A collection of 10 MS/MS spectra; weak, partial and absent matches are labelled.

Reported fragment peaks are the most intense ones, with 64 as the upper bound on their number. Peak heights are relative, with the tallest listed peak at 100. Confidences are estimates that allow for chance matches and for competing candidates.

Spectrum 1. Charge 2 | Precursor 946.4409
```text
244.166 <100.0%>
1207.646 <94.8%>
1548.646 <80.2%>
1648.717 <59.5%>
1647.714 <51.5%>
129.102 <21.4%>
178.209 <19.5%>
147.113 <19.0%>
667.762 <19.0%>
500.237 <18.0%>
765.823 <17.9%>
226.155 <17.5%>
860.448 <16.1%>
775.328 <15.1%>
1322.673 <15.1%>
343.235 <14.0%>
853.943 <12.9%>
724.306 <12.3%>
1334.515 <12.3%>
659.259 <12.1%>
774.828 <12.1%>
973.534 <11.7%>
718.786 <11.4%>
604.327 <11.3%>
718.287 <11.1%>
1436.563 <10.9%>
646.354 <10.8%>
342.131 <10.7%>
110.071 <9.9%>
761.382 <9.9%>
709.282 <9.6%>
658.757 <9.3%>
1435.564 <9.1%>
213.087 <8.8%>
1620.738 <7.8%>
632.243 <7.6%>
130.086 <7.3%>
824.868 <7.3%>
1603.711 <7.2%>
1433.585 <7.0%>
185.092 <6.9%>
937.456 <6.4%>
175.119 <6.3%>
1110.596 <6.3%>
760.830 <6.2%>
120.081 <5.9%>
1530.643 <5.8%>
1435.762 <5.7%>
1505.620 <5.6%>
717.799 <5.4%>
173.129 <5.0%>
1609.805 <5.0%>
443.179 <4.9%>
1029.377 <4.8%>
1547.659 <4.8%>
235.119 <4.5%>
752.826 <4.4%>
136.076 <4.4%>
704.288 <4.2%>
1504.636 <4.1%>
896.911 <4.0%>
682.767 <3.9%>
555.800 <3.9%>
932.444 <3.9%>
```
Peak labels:
147.113,y1
244.166,y2
1436.563,y11
718.786,y11²⁺
343.235,b3
775.328,b12²⁺
1648.717,b13
824.868,b13²⁺
129.102,y1-H2O
130.086,y1-NH3
226.155,y2-H2O
1620.738,a13
120.081,F immonium
136.076,Y immonium
Leading candidate: LTKLSN[+0.9840]EQFY[+79.9663]EN[+0.9840]VPK (confidence 0.70); else LTKLS[+79.9663]N[+0.9840]EQFYEN[+0.9840]VPK (confidence 0.15); else none of these (confidence 0.15)

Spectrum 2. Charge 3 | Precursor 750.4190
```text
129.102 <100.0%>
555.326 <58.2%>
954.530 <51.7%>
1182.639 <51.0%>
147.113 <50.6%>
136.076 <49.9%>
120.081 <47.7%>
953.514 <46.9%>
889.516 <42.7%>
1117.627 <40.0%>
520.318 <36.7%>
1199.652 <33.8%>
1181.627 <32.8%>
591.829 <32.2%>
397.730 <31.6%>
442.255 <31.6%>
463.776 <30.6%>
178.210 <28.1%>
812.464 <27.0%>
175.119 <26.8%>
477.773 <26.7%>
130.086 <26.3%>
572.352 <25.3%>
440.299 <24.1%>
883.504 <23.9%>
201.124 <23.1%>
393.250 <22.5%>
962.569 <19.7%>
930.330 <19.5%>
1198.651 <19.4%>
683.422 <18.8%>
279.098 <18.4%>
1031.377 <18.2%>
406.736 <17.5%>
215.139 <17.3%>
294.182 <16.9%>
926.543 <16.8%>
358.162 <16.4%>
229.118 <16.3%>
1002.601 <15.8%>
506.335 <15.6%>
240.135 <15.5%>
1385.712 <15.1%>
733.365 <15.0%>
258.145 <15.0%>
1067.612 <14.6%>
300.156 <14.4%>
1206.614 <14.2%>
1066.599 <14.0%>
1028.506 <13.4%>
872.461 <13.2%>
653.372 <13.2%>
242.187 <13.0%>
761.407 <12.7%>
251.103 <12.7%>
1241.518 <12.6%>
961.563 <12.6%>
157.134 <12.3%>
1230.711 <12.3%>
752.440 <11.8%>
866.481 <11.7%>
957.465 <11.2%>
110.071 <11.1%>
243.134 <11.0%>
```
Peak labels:
147.113,y1
393.250,y3
506.335,y4
653.372,y5
752.440,y6
866.481,y7
953.514,y8
1066.599,y9
1181.627,y10
440.299,b4
555.326,b5
683.422,b6
812.464,b7
406.736,b7²⁺
883.504,b8
442.255,b8²⁺
954.530,b9
477.773,b9²⁺
591.829,b11²⁺
129.102,y1-H2O
130.086,y1-NH3
889.516,y8-CH4SO
1002.601,y9-CH4SO
1117.627,y10-CH4SO
1230.711,y11-CH4SO
397.730,b7-H2O²⁺
926.543,a9
201.124,internal-IS
229.118,internal-ID
240.135,internal-KE-H2O
258.145,internal-KE
300.156,internal-AID
120.081,F immonium
1067.612,y9 isotope
1182.639,y10 isotope
Leading candidate: GRIIDKEAAIDISNVM[+15.9949]IFVK selected as M+1 (confidence 0.99)
Modifications: oxidation on M16

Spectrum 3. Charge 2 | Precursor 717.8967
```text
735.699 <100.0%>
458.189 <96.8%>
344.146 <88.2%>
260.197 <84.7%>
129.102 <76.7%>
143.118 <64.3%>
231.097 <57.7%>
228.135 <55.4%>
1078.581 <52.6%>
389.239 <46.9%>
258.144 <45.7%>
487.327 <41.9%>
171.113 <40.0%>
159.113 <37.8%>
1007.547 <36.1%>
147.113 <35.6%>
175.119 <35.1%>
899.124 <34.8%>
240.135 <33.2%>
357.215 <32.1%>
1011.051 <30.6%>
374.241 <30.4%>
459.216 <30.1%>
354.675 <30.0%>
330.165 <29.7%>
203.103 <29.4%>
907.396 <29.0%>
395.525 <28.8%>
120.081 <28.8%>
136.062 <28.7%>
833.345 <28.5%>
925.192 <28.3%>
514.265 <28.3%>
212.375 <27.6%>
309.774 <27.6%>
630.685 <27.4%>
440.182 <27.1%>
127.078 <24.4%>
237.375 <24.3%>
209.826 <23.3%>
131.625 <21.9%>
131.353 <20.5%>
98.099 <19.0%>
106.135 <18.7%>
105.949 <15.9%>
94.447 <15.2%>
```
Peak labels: nothing assigned
Leading candidate: unassigned

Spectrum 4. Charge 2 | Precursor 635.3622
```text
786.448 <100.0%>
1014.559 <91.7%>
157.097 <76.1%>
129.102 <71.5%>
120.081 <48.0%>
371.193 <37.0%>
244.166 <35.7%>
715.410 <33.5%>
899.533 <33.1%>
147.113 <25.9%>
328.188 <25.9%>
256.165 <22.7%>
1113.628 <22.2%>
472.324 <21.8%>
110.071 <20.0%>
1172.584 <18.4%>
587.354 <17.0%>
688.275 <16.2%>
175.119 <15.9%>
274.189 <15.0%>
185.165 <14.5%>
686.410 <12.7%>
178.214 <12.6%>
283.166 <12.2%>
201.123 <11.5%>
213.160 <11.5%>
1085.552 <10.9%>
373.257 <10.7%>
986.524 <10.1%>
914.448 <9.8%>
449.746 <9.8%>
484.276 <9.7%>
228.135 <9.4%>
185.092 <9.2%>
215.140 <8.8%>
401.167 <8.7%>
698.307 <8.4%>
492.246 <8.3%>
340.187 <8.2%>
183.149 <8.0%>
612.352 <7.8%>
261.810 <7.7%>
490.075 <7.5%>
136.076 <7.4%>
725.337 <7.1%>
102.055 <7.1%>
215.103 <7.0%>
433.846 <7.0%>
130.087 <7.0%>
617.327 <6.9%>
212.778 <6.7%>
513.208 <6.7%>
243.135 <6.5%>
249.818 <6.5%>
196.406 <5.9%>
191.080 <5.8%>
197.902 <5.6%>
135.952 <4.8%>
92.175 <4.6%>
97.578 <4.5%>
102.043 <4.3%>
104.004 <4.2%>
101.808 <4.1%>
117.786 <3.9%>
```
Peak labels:
175.119,y1
274.189,y2
373.257,y3
472.324,y4
587.354,y5
715.410,y6
786.448,y7
899.533,y8
1014.559,y9
1113.628,y10
328.188,internal-VDI
Leading candidate: [+42.0106]-LVDIAQDVVVR selected as M+1 (confidence 0.90)
Modifications: acetylation on the N-terminus

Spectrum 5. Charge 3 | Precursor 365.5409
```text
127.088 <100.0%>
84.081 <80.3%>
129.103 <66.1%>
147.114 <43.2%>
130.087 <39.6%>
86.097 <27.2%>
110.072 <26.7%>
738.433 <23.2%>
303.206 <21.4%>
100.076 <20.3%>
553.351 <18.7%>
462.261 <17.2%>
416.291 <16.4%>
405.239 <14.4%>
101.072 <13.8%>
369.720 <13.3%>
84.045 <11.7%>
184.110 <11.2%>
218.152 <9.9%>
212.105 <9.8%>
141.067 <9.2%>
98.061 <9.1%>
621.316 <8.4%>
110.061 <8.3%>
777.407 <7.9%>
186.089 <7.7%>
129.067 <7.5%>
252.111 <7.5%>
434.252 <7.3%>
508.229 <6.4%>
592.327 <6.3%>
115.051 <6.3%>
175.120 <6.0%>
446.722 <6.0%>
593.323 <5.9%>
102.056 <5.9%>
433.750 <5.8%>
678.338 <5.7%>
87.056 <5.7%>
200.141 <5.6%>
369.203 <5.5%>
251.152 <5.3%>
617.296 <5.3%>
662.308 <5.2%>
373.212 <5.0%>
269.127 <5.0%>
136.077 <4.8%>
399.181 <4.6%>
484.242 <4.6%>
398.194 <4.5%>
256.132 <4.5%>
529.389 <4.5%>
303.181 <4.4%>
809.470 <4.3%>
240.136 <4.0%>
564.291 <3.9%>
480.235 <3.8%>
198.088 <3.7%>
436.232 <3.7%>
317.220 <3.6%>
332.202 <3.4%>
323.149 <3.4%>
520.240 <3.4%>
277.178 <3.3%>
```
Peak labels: nothing assigned
Leading candidate: unidentified

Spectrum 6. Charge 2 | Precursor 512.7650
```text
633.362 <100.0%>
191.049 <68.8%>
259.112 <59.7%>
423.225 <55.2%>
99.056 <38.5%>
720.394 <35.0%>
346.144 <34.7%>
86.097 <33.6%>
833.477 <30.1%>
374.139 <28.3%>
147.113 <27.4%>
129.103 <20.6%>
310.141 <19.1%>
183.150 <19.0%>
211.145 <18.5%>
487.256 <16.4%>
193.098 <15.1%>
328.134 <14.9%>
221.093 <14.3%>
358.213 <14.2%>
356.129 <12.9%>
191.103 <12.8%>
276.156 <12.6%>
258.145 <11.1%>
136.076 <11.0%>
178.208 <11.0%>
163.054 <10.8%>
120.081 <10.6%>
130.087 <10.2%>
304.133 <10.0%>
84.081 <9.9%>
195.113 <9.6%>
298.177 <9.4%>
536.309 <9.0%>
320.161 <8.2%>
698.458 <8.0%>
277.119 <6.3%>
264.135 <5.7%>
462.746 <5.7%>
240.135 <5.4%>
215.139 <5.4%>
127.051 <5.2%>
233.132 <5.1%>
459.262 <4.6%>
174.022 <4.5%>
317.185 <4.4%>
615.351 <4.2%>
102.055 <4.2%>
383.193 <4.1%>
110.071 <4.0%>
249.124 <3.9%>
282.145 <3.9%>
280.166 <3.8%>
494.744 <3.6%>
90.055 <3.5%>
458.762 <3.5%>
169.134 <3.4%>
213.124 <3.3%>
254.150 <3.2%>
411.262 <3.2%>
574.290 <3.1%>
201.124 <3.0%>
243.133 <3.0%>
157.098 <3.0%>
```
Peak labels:
147.113,y1
276.156,y2
423.225,y3
536.309,y4
633.362,y5
317.185,y5²⁺
720.394,y6
833.477,y7
129.103,y1-H2O
130.087,y1-NH3
258.145,y2-H2O
615.351,y5-H2O
280.166,internal-LSP-H2O
298.177,internal-LSP
358.213,internal-PIF
411.262,internal-LSPI
487.256,internal-PIFE
84.081,K-NH3 immonium
86.097,L/I immonium
102.055,E immonium
120.081,F immonium
Leading candidate: [+42.0106]-M[+15.9949]LSPIFEK selected as M+2 (confidence 0.90)
Modifications: acetylation on the N-terminus and oxidation on M1

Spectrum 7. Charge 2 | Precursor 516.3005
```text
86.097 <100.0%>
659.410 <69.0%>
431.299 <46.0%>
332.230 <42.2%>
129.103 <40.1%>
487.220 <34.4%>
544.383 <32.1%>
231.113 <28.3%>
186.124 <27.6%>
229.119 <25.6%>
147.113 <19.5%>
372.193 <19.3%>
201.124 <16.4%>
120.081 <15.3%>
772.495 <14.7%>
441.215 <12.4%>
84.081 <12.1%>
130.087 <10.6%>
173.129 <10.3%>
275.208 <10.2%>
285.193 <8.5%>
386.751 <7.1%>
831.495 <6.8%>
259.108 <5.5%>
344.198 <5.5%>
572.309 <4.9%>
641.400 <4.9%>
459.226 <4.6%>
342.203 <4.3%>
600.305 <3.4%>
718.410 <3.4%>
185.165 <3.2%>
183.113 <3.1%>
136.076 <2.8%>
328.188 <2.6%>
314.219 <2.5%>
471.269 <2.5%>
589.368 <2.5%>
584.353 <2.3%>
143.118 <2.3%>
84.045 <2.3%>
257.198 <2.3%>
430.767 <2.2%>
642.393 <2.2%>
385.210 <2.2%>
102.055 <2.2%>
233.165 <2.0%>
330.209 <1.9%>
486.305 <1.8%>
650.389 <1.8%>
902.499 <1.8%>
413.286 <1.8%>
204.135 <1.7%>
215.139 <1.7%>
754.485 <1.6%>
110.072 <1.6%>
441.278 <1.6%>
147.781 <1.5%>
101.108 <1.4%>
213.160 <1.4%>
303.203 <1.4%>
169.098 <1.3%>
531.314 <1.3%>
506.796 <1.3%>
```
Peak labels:
147.113,y1
275.208,y2
332.230,y3
431.299,y4
544.383,y5
659.410,y6
330.209,y6²⁺
772.495,y7
386.751,y7²⁺
259.108,b2
372.193,b3
487.220,b4
600.305,b5
129.103,y1-H2O
130.087,y1-NH3
257.198,y2-H2O
314.219,y3-H2O
413.286,y4-H2O
641.400,y6-H2O
754.485,y7-H2O
84.045,a1
231.113,a2
344.198,a3
459.226,a4
572.309,a5
506.796,precursor-H2O²⁺
185.165,internal-IV-CO
186.124,internal-GK
201.124,internal-LD-CO
213.160,internal-IV
229.119,internal-LD
285.193,internal-VGK
328.188,internal-DIV
342.203,internal-LDI
385.210,internal-DIVG
441.278,internal-LDIV
84.081,K-NH3 immonium
86.097,L/I immonium
101.108,K immonium
102.055,E immonium
120.081,F immonium
642.393,y6-H2O isotope
Leading candidate: [-18.0106]-EFLDIVGKK selected as M+1 (confidence 0.99)
Modifications: cyclisation to pyroglutamate on the N-terminus

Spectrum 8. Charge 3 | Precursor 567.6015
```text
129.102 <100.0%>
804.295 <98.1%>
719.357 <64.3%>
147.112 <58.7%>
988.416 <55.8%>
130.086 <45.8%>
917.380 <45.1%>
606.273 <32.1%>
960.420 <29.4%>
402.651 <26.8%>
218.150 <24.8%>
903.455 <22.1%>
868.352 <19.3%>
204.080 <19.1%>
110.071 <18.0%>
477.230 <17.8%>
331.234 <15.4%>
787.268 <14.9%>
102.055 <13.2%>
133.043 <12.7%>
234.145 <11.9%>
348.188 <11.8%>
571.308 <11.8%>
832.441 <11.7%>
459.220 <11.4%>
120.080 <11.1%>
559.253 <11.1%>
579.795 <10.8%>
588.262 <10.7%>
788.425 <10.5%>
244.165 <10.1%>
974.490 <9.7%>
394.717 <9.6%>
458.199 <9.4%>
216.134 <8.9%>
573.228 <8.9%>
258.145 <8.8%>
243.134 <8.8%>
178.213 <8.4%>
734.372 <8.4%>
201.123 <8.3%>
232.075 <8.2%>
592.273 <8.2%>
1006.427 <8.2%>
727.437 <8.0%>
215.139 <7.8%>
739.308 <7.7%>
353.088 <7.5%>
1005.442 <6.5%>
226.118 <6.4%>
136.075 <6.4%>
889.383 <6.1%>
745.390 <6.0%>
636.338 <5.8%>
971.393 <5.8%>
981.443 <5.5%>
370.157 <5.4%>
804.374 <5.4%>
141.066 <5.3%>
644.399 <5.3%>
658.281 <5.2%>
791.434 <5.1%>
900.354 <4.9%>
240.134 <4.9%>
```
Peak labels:
147.112,y1
234.145,y2
348.188,y3
477.230,y4
606.273,y5
719.357,y6
832.441,y7
216.134,b2
592.273,b5
739.308,b6
370.157,b6²⁺
868.352,b7
981.443,b8
129.102,y1-H2O
130.086,y1-NH3
459.220,y4-H2O
588.262,y5-H2O
102.055,E immonium
120.080,F immonium
Leading candidate: SKFDNM[+15.9949]EILEENSK selected as M+1 (confidence 0.99)
Modifications: oxidation on M6

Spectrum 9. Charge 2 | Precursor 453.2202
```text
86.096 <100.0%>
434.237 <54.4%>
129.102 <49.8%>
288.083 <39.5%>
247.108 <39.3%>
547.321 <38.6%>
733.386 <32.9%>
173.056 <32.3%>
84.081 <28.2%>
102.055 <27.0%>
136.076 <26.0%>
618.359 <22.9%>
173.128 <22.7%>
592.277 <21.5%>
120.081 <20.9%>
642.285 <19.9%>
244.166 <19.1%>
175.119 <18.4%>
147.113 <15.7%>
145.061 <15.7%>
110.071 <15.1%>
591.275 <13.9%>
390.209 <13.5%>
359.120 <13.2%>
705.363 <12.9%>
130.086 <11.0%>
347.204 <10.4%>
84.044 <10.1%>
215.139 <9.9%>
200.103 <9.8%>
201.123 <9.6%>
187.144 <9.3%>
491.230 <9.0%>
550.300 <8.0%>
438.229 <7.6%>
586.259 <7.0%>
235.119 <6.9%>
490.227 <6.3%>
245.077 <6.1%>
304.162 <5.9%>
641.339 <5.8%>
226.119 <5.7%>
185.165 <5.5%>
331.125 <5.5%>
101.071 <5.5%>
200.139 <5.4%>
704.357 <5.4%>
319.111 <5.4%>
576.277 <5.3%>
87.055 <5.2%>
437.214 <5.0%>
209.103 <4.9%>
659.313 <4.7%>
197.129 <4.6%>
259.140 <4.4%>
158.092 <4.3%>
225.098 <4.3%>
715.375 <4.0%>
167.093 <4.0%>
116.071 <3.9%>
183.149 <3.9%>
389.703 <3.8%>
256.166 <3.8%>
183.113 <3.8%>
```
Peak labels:
175.119,y1
347.204,y3
434.237,y4
547.321,y5
618.359,y6
733.386,y7
158.092,y1-NH3
259.140,y2-NH3
715.375,y7-H2O
84.044,E-H2O immonium
86.096,L/I immonium
102.055,E immonium
Leading candidate: [+42.0106]-EDALSATR selected as M+1 (confidence 0.90)
Modifications: acetylation on the N-terminus

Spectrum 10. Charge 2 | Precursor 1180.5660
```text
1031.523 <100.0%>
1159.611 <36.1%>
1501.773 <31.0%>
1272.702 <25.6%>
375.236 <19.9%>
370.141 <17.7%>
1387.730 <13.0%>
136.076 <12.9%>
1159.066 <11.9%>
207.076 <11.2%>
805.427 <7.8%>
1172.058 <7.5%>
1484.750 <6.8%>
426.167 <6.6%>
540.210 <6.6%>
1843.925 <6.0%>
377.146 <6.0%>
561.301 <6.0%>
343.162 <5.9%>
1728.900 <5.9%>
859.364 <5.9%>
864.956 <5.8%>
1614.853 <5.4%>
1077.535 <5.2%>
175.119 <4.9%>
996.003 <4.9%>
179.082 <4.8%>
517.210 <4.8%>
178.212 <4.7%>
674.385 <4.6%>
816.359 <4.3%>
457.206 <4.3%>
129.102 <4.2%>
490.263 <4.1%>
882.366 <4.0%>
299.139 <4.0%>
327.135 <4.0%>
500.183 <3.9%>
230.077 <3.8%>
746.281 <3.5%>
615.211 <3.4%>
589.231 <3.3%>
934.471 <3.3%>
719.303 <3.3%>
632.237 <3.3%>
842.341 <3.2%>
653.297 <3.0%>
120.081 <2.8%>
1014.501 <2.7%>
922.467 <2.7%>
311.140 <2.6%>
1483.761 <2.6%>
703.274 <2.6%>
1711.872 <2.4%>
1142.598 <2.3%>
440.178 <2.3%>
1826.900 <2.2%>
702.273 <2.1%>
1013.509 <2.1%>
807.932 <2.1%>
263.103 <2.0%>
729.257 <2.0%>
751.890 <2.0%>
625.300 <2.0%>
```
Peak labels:
175.119,y1
375.236,y3
490.263,y4
561.301,y5
674.385,y6
805.427,y7
934.471,y8
1031.523,y9
1159.611,y10
1272.702,y11
1387.730,y12
1501.773,y13
1614.853,y14
807.932,y14²⁺
1728.900,y15
864.956,y15²⁺
1843.925,y16
922.467,y16²⁺
996.003,y17²⁺
1077.535,y18²⁺
1013.509,y9-H2O
1014.501,y9-NH3
1142.598,y10-NH3
1483.761,y13-H2O
1484.750,y13-NH3
1711.872,y15-NH3
1826.900,y16-NH3
230.077,internal-DN
263.103,internal-FD
311.140,internal-YF
343.162,internal-DNI
377.146,internal-FDN
426.167,internal-YFD
457.206,internal-DNIN
540.210,internal-YFDN
120.081,F immonium
136.076,Y immonium
Leading candidate: [+42.0106]-YYFDNINDIKPEMLADSIR selected as M+1 (confidence 0.99)
Modifications: acetylation on the N-terminus

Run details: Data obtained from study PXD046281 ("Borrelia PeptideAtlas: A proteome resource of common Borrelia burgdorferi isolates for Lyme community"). Sampled organism(s): Borreliella burgdorferi.